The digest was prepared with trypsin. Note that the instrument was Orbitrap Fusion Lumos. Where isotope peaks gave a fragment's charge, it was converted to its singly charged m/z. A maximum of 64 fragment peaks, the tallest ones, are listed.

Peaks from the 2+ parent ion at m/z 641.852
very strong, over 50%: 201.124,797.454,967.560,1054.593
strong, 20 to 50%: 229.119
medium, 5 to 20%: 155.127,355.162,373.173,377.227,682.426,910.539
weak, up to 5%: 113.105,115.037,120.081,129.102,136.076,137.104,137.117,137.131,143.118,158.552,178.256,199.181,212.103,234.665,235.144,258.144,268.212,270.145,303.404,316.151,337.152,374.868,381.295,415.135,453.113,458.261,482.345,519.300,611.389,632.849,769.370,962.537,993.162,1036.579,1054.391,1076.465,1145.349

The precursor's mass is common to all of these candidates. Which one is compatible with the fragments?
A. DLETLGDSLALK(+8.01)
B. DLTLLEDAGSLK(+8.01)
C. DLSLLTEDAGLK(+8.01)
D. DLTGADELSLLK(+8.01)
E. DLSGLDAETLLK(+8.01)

Answer: E (DLSGLDAETLLK(+8.01)). Compare the matched b and y ions: 4 for A, 4 for B, 6 for C, 5 for D and 13 for E.

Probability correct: 0.99
Fragment assignments: 137.12 is y1-H2O, 155.13 is y1, 201.12 is a2, 229.12 is b2, 258.14 is int. LSG, 268.21 is y2, 316.15 is b3, 355.16 is b4-H2O, 373.17 is b4, 381.30 is y3, 482.35 is y4, 611.39 is y5, 632.85 is precursor-H2O²⁺, 682.43 is y6, 797.45 is y7, 910.54 is y8, 967.56 is y9, 1036.58 is y10-H2O, 1054.59 is y10